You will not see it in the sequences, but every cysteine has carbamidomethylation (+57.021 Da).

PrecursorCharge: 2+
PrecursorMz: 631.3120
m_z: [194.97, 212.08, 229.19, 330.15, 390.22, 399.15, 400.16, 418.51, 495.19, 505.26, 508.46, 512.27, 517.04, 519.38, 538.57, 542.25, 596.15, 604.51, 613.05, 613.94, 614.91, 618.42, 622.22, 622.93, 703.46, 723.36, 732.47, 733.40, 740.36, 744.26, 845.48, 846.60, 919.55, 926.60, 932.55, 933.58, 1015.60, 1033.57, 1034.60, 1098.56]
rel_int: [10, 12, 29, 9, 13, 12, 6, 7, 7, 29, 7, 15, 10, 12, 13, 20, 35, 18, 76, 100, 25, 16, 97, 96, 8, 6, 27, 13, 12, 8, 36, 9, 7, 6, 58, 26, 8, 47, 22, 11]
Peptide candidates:
- NNTSLNIN[Deamidated]GWK: 99%
Calculated monoisotopic mass: 1260.6099 Da; Bond coverage: 7 of 10; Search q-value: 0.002; Source protein: SWI/SNF global transcription activator complex subunit SWP82 (SWP82, P43554); Protein positions: 415-425; Species: Saccharomyces cerevisiae; Stretches of unproven order: G9-K11
Peak identities:
390.22 y3
505.26 y4
618.42 y5
732.47 y6
845.48 y7
932.55 y8
1033.57 y9
229.19 b2
330.15 b3
1015.60 y9-H2O
508.46 y9-H2O++
212.08 b2-NH3
399.15 b4-H2O
512.27 b5-H2O
740.36 b7-NH3
1098.56 b10-NH3
622.22 precursor-H2O++
733.40 y6 isotope
846.60 y7 isotope
933.58 y8 isotope
1034.60 y9 isotope

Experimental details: The sample was sourced from Saccharomyces cerevisiae. Sample details: material: Snf2-GFP affinity purification; extract: GFP nanobody pull-down, in-gel trypsin digest. Digestion of the proteins employed trypsin. The measurements were made on Orbitrap Fusion. The fragment scans are low resolution (about ±0.5 m/z).